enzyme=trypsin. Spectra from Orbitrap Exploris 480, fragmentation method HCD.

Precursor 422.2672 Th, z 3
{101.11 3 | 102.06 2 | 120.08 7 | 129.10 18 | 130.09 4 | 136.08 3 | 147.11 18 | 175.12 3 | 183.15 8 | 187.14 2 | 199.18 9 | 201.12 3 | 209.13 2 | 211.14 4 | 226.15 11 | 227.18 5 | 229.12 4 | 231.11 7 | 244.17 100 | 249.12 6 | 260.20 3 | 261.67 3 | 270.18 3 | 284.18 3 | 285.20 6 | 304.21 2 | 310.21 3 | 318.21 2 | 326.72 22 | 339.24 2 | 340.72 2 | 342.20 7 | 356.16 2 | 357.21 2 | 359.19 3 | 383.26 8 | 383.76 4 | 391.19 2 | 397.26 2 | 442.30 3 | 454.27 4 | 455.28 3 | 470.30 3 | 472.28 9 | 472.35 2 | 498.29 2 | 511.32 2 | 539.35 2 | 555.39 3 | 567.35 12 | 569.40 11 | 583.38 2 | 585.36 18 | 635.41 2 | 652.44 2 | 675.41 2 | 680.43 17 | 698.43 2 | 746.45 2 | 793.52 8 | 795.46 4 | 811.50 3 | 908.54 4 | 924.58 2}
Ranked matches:
- PLKDLILLDPK (0.99)
Molecular formula: C60H105N13O16
Monoisotopic mass: 1263.7802 Da
Bonds covered: 9 of 10
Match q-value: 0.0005
Order not shown by the fragments: P1-L2
Annotation: 101.11 imm(K); 129.10 y1-H2O; 130.09 y1-NH3; 147.11 y1; 183.15 a2; 201.12 DL-CO internal; 211.14 b2; 226.15 y2-H2O; 229.12 DL internal; 244.17 y2; 284.18 b5++; 339.24 b3; 340.72 b6++; 342.20 DLI internal; 357.21 LKD internal; 359.19 y3; 397.26 b7++; 454.27 b4; 470.30 LKDL internal; 472.28 y4; 511.32 b9++; 539.35 a5; 567.35 b5; 585.36 y5; 652.44 a6; 680.43 b6; 793.52 b7; 908.54 y8-H2O